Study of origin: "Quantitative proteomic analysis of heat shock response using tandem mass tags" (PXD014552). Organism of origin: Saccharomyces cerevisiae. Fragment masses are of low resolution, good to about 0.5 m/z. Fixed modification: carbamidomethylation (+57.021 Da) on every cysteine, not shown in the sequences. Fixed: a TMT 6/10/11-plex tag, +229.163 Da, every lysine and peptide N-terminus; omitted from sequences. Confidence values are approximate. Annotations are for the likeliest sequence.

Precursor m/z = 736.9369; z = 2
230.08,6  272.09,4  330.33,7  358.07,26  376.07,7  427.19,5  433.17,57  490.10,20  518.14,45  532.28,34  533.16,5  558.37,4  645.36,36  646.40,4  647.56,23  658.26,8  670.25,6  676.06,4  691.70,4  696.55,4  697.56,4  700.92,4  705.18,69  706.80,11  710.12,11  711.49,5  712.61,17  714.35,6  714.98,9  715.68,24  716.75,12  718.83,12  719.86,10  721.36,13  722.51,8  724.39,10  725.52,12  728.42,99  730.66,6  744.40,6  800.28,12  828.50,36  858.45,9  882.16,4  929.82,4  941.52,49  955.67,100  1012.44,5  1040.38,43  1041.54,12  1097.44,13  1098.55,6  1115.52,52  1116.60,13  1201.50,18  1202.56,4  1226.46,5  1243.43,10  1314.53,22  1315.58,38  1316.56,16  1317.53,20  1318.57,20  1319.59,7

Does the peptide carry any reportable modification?
No, nothing to report.

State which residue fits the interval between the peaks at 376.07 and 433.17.
The gap amounts to 57.10; the matching residue is glycine (G) at residue mass 57.02.

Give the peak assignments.
376.07,y1
433.17,y2
532.28,y3
645.36,y4
744.40,y5
858.45,y6
955.67,y7
1115.52,y8
558.37,y8²⁺
358.07,b1
518.14,b2
828.50,b5
941.52,b6
1040.38,b7
1097.44,b8
490.10,a2
800.28,a5
1012.44,a7
533.16,y3+i
646.40,y4+i
1041.54,b7+i
1116.60,y8+i

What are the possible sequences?
QCPNVLVGK
Assignment confidence: secure

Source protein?
Large ribosomal subunit protein mL58 (MRPL20, P22354), residues 96 to 104.

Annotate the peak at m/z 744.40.
For m/z 744.40, the assignment is y5: the last 5 residues (VLVGK), charge 1+.

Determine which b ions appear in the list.
b1, b2, b5, b6, b7 and b8.